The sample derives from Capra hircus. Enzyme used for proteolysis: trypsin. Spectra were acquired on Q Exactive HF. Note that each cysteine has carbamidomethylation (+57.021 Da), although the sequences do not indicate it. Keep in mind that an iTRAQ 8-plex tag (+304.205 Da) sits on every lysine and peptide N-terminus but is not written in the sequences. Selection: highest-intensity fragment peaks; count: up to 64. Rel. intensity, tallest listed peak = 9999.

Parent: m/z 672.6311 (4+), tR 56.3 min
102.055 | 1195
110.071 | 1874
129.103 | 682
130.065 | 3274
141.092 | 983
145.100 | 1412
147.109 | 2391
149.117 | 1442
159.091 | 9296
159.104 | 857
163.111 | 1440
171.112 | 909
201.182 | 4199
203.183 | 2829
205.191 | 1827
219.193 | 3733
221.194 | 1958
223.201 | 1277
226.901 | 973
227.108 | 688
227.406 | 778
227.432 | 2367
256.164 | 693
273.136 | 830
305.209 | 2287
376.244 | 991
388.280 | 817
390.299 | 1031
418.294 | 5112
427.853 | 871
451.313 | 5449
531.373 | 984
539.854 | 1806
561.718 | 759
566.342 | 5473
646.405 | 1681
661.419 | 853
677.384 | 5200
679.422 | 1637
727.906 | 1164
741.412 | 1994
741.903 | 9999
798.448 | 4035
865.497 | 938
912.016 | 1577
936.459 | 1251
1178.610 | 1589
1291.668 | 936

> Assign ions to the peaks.
451.313 y1+ +K, 566.342 y2+ +D, 679.422 y3+ +L, 865.497 y4+ +W, 418.294 b1+ +I, 531.373 b2+ +L, 646.405 b3+ +D, 539.854 b4++ +K, 677.384 b6++ +CN[Deamidated], 741.903 b7++ +E, 798.448 b8++ +I, 912.016 b10++ +IN, 661.419 y3-H2O+, 390.299 a1+, 102.055 imm(E), 159.091 imm(W), 305.209 cleaved tag

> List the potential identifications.
ILDKCN[Deamidated]EIINWLDK
Conf.: almost certain

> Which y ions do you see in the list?
y1, y2, y3 and y4.

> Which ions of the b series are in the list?
b1, b2, b3, b4, b6, b7, b8 and b10.

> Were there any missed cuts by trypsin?
1 skipped, after K4.

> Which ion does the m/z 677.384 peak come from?
m/z 677.384 corresponds to b6++, i.e. the first 6 residues (ILDKCN), charge 2+.